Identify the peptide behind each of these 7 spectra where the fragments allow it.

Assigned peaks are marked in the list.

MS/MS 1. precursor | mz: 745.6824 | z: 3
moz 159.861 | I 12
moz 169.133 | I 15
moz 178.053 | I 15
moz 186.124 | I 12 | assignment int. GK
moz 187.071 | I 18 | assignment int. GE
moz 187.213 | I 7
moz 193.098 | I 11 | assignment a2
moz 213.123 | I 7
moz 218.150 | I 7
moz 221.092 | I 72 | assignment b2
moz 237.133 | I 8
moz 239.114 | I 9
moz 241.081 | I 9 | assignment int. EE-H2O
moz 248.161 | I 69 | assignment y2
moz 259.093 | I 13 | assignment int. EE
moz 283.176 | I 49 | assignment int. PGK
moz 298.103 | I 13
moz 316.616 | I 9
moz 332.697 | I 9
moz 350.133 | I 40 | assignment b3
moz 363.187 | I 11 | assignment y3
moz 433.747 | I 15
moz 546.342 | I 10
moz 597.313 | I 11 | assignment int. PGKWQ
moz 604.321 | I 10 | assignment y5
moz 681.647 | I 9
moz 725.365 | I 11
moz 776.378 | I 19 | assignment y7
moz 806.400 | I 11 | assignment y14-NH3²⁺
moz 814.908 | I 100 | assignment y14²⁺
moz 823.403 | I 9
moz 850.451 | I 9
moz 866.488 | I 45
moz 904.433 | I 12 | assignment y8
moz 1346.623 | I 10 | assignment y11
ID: YGEEGAPGKWQQQGDLQDTK
Match probability: 90%
Alternatives: none
Mods: none
Intensity explained: 69%

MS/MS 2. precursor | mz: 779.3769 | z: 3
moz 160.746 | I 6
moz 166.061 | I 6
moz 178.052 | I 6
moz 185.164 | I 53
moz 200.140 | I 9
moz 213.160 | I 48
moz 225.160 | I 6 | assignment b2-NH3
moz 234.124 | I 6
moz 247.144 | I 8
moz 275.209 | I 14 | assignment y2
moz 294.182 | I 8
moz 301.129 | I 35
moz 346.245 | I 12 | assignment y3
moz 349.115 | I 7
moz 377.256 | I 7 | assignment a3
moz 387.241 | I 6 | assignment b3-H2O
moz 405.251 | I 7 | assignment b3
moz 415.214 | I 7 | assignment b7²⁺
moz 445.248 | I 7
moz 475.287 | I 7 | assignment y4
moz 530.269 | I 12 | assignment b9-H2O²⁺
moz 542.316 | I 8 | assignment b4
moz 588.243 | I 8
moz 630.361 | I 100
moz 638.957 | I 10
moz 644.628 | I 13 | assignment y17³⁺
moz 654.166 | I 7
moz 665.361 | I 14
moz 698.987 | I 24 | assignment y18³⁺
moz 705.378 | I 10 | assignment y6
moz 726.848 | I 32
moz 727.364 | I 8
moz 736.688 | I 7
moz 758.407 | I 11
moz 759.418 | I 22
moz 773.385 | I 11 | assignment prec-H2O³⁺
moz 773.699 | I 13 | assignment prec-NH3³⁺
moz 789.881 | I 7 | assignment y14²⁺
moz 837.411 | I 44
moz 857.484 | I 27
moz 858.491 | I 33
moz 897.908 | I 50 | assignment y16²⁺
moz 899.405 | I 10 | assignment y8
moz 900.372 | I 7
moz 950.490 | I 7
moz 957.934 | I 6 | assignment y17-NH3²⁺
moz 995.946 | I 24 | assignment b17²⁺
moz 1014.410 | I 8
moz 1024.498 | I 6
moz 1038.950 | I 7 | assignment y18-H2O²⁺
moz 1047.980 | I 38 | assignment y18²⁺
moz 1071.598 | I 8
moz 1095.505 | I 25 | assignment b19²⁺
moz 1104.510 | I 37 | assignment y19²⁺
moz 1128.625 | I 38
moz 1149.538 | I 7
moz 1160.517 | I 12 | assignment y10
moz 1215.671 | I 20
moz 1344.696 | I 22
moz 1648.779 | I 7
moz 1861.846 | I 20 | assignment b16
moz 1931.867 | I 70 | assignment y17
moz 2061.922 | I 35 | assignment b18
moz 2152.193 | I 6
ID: KLYHSEAFTVNFGDTEEAKK, carrying a sodium ion in place of a proton (+21.982 Da) at an undetermined site
Match probability: 90%
Alternatives: none

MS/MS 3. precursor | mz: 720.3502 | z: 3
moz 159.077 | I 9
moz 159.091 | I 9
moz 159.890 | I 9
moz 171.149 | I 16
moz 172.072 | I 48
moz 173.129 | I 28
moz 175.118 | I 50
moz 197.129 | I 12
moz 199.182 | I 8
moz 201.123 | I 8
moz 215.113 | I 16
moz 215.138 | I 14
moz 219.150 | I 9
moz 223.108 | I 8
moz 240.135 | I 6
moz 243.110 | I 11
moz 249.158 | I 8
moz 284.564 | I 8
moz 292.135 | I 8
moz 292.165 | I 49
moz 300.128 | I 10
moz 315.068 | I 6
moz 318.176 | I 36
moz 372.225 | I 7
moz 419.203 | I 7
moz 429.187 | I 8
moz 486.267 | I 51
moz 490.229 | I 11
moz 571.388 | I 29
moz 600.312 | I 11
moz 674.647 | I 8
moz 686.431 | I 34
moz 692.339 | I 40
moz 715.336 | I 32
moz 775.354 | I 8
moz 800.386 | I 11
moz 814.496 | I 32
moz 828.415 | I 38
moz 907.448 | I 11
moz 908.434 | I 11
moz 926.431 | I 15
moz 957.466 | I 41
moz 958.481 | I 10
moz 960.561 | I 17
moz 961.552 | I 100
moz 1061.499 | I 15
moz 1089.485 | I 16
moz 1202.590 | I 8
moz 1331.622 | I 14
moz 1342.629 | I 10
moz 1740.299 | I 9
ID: not identified

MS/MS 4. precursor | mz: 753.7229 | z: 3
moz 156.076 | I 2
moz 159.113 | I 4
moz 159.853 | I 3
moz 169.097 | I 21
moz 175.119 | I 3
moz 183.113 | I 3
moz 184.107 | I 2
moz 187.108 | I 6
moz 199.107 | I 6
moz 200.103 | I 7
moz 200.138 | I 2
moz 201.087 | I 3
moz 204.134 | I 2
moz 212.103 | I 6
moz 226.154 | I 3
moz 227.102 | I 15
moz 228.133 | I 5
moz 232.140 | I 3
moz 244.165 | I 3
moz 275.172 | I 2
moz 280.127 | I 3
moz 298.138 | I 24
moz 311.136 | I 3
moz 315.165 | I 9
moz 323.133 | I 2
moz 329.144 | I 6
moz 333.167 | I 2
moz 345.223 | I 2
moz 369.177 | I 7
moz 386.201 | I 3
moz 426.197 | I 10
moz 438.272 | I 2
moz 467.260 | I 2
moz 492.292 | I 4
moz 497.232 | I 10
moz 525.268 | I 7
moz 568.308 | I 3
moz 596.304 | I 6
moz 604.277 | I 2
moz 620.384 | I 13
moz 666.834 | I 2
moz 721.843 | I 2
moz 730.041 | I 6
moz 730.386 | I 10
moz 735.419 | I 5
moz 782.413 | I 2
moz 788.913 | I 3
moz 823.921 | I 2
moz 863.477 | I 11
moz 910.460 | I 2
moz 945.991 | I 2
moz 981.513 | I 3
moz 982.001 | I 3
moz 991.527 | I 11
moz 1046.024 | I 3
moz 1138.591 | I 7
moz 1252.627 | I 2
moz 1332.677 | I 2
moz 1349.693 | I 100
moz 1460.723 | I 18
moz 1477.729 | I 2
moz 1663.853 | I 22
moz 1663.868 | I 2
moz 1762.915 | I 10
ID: no reliable match

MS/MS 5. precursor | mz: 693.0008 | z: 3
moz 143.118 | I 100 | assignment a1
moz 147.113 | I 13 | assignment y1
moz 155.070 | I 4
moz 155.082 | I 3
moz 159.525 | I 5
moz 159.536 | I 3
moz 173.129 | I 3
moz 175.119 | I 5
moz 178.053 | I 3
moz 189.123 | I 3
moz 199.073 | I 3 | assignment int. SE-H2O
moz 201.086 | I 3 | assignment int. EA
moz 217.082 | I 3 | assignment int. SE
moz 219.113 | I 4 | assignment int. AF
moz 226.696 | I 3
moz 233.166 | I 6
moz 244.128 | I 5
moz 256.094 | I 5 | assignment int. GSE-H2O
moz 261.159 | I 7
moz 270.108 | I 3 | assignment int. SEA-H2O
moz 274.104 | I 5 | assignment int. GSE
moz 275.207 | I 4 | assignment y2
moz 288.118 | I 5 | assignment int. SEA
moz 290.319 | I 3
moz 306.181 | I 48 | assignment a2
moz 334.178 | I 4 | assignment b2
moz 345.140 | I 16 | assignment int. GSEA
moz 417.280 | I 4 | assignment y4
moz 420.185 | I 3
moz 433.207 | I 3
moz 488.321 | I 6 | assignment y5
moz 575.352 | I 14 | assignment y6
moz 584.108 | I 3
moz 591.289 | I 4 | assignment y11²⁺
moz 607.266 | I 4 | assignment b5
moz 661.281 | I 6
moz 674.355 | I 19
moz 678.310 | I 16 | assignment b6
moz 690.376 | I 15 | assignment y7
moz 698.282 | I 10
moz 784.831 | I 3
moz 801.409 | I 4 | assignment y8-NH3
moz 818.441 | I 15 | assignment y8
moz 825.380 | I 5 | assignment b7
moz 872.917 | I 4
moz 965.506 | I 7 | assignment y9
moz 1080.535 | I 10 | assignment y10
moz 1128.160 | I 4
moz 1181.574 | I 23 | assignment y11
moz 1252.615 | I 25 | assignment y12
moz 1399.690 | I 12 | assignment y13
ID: (+57.02)-LYGSEAFATDFQDSAAAKK
Match probability: 70%
Alternatives: none

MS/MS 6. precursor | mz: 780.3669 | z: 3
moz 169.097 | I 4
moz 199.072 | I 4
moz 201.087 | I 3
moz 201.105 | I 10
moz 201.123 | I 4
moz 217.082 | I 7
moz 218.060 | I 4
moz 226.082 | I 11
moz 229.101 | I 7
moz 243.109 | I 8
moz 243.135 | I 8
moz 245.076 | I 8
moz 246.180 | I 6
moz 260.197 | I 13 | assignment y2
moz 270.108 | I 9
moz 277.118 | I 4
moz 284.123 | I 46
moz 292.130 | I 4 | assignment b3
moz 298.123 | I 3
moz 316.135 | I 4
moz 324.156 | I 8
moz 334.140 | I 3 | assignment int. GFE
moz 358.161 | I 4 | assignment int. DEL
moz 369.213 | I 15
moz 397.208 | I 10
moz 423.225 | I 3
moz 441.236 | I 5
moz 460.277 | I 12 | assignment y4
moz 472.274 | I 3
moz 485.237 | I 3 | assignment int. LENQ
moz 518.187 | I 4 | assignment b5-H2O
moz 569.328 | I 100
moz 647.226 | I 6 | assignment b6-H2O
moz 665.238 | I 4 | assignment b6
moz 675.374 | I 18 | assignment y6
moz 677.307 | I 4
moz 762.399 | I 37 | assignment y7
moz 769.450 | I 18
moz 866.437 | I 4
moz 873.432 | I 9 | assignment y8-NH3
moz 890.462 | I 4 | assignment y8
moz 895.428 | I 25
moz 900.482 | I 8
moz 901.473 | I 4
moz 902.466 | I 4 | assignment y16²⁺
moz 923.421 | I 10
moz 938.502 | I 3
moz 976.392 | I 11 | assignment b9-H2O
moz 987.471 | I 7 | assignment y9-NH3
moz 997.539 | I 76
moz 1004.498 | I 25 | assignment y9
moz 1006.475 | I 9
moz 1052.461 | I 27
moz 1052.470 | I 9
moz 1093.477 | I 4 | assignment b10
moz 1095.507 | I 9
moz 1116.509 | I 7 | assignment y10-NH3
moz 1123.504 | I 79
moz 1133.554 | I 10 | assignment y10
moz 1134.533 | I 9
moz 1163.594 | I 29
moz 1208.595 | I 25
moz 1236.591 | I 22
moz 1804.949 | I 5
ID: SGFEDELSEVLENQSSQAELK
Match probability: 99%
Alternatives: none
Mods: none
Intensity explained: 22%

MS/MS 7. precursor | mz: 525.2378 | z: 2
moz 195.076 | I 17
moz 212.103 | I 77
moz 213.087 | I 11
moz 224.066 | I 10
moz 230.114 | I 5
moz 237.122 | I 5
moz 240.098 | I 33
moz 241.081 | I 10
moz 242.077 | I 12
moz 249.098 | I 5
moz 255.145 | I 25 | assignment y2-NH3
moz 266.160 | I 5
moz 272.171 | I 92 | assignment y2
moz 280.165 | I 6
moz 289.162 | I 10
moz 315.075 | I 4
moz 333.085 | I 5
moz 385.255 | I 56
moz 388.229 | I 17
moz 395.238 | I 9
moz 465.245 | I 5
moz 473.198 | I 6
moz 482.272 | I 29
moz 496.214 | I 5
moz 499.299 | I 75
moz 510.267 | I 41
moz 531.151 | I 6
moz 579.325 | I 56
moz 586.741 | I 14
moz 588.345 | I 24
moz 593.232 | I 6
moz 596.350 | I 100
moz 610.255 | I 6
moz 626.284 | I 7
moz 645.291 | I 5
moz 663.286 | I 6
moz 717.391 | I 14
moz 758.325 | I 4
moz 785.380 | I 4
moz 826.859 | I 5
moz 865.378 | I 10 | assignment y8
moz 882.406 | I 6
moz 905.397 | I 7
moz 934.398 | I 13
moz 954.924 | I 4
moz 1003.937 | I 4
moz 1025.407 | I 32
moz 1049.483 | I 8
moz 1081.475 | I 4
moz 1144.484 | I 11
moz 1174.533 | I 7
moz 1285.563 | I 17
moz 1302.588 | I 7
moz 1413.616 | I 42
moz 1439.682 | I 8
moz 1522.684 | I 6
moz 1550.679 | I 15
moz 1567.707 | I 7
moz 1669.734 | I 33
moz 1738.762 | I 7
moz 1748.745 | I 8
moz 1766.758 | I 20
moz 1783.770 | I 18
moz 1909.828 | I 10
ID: SPSSTGTC(+57.02)PR
Match probability: 35%
Alternatives: none

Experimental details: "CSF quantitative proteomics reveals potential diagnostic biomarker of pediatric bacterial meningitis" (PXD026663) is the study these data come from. The sample was taken from Homo sapiens. Protease used: trypsin. MS/MS acquired on Q Exactive. Where isotope peaks gave a fragment's charge, it was converted to its singly charged m/z.